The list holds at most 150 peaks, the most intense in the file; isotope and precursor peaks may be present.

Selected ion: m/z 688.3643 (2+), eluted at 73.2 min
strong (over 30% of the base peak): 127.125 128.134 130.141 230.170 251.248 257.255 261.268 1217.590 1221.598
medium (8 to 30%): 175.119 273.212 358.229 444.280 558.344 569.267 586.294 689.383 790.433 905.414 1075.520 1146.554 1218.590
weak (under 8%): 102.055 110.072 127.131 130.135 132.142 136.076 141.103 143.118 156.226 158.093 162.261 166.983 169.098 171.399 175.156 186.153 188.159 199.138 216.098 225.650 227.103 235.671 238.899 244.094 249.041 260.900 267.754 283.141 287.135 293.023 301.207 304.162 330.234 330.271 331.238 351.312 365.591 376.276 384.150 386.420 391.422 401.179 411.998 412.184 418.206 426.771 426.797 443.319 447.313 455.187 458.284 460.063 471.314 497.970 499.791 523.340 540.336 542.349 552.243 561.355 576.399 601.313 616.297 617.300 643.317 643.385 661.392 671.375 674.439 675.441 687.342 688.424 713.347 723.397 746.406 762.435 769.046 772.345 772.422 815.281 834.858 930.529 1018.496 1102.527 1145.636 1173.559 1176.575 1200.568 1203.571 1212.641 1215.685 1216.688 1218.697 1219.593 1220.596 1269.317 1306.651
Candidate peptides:
* [TMT6plex]-AGIAM[Oxidation]TPANER, probability 99%
Modifications: a TMT 6/10/11-plex tag on the N-terminus and oxidation on M5
Chemical formula: C54[13C]4H99N16[15N]O19S
Error: +0.9 ppm
Explained intensity: 40%
Cleavages seen: 8 of 10
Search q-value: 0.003
Ions assigned:
reporter ion: 128.134
reporter ion: 127.125
tag ion: 230.170
reporter ion: 130.141
b6: 790.433
y1: 175.119
y10: 1075.520
y5-NH3: 569.267
b2: 358.229
y5: 586.294
y8: 905.414
a1: 273.212
b6-H2O: 772.422
b1: 301.207
reporter ion: 130.135
a6: 762.435
b3: 471.314
a3: 443.319
reporter ion: 127.131
y3-NH3: 401.179
int PAN: 283.141
int PANE: 412.184
y1-NH3: 158.093
b5-H2O: 671.375
a2: 330.234
y2: 304.162
y9: 1018.496
imm(E): 102.055
y2-NH3: 287.135
b4: 542.349
y3: 418.206
a2 13C: 331.238

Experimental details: Organism: Mytilus galloprovincialis. Sample details: run type: fraction series; material: gills; mixed conditions: control, solvent control (acetone) and TDCPP 10 µg/L at 7 and 28 days; extract: high pH reversed-phase peptide fraction; fraction: fraction 4. Protein digestion was performed with trypsin. Instrument of acquisition: LTQ Orbitrap Elite.